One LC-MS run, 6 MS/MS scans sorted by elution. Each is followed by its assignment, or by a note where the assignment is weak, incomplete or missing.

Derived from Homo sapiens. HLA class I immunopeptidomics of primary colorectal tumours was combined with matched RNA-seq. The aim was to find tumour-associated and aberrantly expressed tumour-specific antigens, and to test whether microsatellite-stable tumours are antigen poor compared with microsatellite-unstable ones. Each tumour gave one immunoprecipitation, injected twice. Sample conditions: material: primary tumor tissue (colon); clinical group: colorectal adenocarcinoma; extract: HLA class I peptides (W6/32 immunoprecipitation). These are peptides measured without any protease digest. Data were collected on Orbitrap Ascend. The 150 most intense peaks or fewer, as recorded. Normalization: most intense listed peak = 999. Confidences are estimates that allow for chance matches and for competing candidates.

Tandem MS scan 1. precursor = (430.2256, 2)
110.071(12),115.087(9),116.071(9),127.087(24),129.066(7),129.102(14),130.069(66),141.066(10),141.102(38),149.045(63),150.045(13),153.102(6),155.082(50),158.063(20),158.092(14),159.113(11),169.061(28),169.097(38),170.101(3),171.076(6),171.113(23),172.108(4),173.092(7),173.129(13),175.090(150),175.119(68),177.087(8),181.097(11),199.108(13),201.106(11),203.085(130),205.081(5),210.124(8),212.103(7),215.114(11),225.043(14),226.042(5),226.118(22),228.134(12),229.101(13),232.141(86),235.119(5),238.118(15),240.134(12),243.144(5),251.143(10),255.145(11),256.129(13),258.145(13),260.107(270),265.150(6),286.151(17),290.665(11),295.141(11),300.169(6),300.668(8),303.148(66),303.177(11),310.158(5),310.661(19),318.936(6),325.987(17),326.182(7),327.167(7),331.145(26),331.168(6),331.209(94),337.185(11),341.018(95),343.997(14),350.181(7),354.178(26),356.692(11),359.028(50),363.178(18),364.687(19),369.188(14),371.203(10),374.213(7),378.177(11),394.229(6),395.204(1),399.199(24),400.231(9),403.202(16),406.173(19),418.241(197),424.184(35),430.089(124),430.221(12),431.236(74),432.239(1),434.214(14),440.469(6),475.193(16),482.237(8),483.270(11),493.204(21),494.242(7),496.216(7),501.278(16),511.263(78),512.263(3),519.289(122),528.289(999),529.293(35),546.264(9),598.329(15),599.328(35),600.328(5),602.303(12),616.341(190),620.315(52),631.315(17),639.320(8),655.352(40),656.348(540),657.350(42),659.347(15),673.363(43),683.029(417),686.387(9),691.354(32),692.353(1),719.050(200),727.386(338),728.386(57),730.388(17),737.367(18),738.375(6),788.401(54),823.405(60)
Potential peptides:
1) APAPQHPAA (high, 90%)
Calculated monoisotopic mass: 858.4348 Da | Precursor error: +2.1 ppm | Species: Homo sapiens
Peak labels:
| m/z | ion |
|---|---|
| 788.401 | y8 |
| 620.315 | y6 |
| 141.102 | a2 |
| 169.097 | b2 |
| 691.354 | y7 |
| 310.661 | y6++ |
| 258.145 | y3 |
| 240.134 | b3 |
| 602.303 | b6 |
| 110.071 | immonium H |
| 430.221 | parent++ |
| 337.185 | b4 |
| 350.181 | b7++ |
| 170.101 | b2 isotope |
| 395.204 | y4 |
| 692.353 | y7 isotope |

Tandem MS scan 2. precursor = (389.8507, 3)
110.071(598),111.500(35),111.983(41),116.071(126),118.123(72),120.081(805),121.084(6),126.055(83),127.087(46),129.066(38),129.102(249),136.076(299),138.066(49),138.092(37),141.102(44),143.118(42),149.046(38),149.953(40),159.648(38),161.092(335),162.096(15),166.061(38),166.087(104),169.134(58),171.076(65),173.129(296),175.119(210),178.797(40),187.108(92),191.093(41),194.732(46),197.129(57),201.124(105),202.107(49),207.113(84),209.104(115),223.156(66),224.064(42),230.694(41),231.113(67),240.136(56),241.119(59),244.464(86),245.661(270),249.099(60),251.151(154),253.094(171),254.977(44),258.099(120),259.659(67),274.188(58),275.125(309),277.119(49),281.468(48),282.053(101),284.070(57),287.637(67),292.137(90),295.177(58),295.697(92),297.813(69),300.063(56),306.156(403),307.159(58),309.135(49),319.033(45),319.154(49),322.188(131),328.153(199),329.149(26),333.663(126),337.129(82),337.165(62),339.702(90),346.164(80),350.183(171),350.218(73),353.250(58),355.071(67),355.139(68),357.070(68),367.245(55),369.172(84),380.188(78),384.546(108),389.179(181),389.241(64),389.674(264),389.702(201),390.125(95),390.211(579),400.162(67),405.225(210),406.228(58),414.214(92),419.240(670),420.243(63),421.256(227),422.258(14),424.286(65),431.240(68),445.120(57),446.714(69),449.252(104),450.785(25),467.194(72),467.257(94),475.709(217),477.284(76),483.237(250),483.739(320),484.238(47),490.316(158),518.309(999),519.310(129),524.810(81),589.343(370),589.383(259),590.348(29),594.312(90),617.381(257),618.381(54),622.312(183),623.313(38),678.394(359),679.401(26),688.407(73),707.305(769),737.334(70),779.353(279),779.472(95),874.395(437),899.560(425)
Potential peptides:
1) HHAYLHDQF (very high, 99%)
Calculated monoisotopic mass: 1166.5257 Da | Precursor error: +3.9 ppm | Species: Homo sapiens
Peak labels:
| m/z | ion |
|---|---|
| 120.081 | immonium F |
| 110.071 | immonium H |
| 874.395 | b7 |
| 275.125 | b2 |
| 136.076 | immonium Y |
| 328.153 | b3-H2O |
| 622.312 | b5 |
| 166.087 | y1 |
| 594.312 | a5 |
| 346.164 | b3 |
| 380.188 | b6++ |
| 277.119 | y2-NH3 |
| 138.066 | b2++ |
| 623.313 | b5 isotope |
| 121.084 | immonium F isotope |

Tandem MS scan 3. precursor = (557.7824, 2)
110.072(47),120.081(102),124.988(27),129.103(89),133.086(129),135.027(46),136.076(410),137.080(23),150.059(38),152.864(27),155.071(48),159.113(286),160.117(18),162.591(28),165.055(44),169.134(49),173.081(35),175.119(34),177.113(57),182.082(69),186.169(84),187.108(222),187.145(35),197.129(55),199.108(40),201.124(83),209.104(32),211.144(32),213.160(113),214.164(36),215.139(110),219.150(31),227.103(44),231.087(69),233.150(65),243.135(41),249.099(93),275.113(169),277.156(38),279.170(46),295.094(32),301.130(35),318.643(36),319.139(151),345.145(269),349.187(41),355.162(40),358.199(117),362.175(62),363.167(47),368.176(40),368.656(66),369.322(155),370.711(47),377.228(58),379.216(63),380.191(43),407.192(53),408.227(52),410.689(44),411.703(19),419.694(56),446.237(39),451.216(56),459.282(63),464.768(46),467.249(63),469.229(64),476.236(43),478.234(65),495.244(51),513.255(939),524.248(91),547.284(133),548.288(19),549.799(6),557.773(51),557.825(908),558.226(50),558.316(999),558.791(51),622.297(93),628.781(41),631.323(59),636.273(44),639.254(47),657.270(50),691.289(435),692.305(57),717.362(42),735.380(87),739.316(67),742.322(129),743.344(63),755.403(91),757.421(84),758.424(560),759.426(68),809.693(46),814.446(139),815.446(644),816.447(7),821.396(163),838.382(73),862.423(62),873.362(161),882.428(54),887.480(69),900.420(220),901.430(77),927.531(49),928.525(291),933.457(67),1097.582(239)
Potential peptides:
1) EHIQNIM(+15.99)TL (low, 50%)
Peak labels:
| m/z | ion |
|---|---|
| 215.139 | y2-H2O |
| 622.297 | b5 |
| 249.099 | b2-H2O |
| 735.380 | b6 |
| 233.150 | y2 |
| 362.175 | y3-H2O |
| 110.072 | immonium H |
| 380.191 | b3 |

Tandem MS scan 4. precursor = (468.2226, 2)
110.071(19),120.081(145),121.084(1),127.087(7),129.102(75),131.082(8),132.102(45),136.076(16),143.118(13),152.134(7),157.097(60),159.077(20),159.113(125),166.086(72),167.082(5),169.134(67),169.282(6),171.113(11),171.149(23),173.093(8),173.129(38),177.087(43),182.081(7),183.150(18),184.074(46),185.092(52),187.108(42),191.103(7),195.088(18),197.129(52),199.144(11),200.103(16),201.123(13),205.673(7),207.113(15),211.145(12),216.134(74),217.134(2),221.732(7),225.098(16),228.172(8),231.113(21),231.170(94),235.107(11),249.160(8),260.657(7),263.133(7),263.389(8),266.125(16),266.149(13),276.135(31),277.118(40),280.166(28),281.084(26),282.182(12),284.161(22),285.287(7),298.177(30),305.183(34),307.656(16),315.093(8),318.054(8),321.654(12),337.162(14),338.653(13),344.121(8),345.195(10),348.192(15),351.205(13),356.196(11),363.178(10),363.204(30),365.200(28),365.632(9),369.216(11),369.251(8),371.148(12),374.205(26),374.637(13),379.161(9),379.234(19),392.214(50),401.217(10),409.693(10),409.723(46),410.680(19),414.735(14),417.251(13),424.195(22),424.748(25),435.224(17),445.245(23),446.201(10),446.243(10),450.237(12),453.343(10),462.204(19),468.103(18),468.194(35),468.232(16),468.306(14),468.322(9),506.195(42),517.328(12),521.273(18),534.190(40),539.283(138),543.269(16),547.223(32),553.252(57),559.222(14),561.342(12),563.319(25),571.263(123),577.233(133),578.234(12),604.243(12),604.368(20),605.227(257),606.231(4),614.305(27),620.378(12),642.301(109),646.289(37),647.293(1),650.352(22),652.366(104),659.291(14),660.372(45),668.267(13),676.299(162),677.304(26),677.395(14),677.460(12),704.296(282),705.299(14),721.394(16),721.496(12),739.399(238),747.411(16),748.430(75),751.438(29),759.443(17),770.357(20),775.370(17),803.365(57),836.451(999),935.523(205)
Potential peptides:
1) GHAASFAQF (high, 90%)
Calculated monoisotopic mass: 934.4297 Da | Precursor error: +1.0 ppm | Species: Homo sapiens
Peak labels:
| m/z | ion |
|---|---|
| 120.081 | immonium F |
| 571.263 | b6 |
| 642.301 | b7 |
| 166.086 | y1 |
| 553.252 | b6-H2O |
| 277.118 | y2-NH3 |
| 276.135 | y2-H2O |
| 614.305 | a7 |
| 424.195 | b5 |
| 770.357 | b8 |
| 110.071 | immonium H |
| 195.088 | b2 |
| 266.125 | b3 |
| 543.269 | a6 |
| 337.162 | b4 |
| 321.654 | b7++ |
| 121.084 | immonium F isotope |

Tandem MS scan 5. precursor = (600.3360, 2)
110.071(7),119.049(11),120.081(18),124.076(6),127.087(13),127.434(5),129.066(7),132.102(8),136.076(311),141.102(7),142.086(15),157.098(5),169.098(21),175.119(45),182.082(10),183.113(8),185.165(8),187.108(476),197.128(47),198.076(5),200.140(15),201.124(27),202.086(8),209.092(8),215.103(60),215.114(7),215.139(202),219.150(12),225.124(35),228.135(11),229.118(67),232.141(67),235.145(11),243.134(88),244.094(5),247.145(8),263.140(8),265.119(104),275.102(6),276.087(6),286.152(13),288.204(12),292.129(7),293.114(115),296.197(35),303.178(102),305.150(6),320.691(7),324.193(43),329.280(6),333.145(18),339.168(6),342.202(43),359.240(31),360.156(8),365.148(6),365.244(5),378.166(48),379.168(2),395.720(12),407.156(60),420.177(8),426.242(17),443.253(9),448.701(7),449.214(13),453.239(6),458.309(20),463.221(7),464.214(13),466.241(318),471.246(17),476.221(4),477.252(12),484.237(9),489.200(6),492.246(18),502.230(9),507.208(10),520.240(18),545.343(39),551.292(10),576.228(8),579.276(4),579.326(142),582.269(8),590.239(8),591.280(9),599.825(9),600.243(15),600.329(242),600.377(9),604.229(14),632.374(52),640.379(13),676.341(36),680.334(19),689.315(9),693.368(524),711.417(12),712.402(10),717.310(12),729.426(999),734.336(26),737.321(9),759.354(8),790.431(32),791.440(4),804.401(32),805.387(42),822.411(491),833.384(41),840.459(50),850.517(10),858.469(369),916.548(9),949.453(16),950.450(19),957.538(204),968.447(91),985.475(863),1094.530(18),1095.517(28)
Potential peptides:
1) ELVEPSSVALR (very high, 99%)
Calculated monoisotopic mass: 1198.6558 Da | Precursor error: +1.4 ppm | Species: Homo sapiens
Peak labels:
| m/z | ion |
|---|---|
| 729.426 | y7 |
| 858.469 | y8 |
| 957.538 | y9 |
| 215.139 | a2 |
| 243.134 | b2 |
| 632.374 | y6 |
| 840.459 | y8-H2O |
| 175.119 | y1 |
| 324.193 | b3-H2O |
| 342.202 | b3 |
| 545.343 | y5 |
| 225.124 | b2-H2O |
| 359.240 | y3 |
| 458.309 | y4 |
| 471.246 | b4 |
| 711.417 | y7-H2O |
| 288.204 | y2 |
| 712.402 | y7-NH3 |
| 443.253 | a4 |
| 453.239 | b4-H2O |
Another precursor seems to contribute: DVYENLYAGR/2 at m/z 600.29, with b2 215.103, y2 232.141, y3 303.178, b3 378.166, y4 466.241, b4 507.208, y5 579.326, y6 693.368, b6 734.336, y7 822.411, y8 985.475

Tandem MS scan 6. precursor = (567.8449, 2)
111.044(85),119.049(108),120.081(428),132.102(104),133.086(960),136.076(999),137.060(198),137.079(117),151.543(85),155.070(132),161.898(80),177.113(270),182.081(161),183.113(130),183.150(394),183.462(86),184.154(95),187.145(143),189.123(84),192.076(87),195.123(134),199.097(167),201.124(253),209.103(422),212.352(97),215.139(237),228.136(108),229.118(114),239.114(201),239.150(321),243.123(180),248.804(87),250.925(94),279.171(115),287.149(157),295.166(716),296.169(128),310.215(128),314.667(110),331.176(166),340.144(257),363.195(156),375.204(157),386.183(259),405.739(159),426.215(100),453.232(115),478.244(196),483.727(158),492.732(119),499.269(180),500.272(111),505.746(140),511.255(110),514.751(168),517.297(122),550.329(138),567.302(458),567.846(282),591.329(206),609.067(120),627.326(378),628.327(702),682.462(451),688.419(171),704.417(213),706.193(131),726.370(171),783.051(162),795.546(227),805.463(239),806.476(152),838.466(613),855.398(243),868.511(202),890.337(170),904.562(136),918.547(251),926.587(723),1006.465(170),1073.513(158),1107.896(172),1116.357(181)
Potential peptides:
1) AHMLPLLARL (high, 90%)
Calculated monoisotopic mass: 1133.6743 Da | Precursor error: +0.8 ppm | Species: Homo sapiens
Peak labels:
| m/z | ion |
|---|---|
| 926.587 | y8 |
| 682.462 | y6 |
| 209.103 | b2 |
| 567.846 | parent++ |
| 340.144 | b3 |
| 795.546 | y7 |
| 453.232 | b4 |
| 132.102 | y1 |